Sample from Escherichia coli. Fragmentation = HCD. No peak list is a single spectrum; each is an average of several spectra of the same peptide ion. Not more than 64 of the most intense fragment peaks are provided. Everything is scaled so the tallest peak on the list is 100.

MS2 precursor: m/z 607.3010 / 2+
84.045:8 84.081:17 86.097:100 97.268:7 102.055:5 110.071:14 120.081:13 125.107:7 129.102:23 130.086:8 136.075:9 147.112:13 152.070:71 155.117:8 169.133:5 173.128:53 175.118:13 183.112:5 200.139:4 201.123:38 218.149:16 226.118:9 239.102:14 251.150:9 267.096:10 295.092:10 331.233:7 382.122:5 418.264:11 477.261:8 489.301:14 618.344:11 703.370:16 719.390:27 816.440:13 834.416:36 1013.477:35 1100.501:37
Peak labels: immonium L/I = 86.10, a(2) = 173.13, b(2) = 201.12, y(10) = 1100.50, y(8) = 834.42, y(9) = 1013.48, y(7) = 719.39, y(1)-H2O = 129.10, immonium K-NH3 = 84.08, y(2) = 218.15, internal SY(+15.99)-CO = 239.10, y(5) = 489.30, y(1) = 147.11, y(4) = 418.26, y(6) = 618.34, internal SY(+15.99) = 267.10, internal Y(+15.99)D = 295.09, immonium Y = 136.08, y(1)-NH3 = 130.09, immonium E-H2O = 84.05, y(3) = 331.23, internal SY(+15.99)D = 382.12, immonium E = 102.06, b(2)-H2O = 183.11, y(2)-H2O = 200.14
Likeliest peptide: LSY(+15.99)DTEASIAK, firm
PTMs: oxidation on Y3
Explained intensity: 73%
Backbone bonds with an ion: 10 of 10
Order not shown by the fragments: none